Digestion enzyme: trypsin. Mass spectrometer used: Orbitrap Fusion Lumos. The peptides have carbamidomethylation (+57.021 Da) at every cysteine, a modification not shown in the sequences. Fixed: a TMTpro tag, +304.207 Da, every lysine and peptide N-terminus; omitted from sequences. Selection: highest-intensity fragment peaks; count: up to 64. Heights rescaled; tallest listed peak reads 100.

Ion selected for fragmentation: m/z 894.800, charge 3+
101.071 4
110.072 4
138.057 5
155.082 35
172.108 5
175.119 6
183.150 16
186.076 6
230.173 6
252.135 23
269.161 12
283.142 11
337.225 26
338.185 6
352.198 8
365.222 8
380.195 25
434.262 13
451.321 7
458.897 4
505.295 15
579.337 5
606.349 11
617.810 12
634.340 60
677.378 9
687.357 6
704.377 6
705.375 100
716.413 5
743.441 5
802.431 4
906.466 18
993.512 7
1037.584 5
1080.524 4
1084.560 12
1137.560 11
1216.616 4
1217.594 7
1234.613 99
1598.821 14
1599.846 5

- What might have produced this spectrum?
  EAEAPPGQPGPLPGSSPTELQYR
Probability correct: 0.99

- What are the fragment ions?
  m/z 175.119: y1 +R
m/z 338.185: y2 +Y
m/z 579.337: y4 +LQ
m/z 906.466: y7 +PTE
m/z 993.512: y8 +S
m/z 1080.524: y9 +S
m/z 1137.560: y10 +G
m/z 1234.613: y11 +P
m/z 617.810: y11^2+
m/z 1598.821: y15
m/z 434.262: b1 +E
m/z 505.295: b2 +A
m/z 634.340: b3 +E
m/z 705.375: b4 +A
m/z 802.431: b5 +P
m/z 1084.560: b8 +PGQ
m/z 1216.616: y11-H2O
m/z 1217.594: y11-NH3
m/z 687.357: b4-H2O
m/z 606.349: a3
m/z 677.378: a4
m/z 155.082: int PG
m/z 252.135: int PPG
m/z 283.142: int PGQ
m/z 365.222: int PGPL
m/z 380.195: int PPGQ
m/z 101.071: immonium Q

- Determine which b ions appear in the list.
  b1, b2, b3, b4, b5 and b8.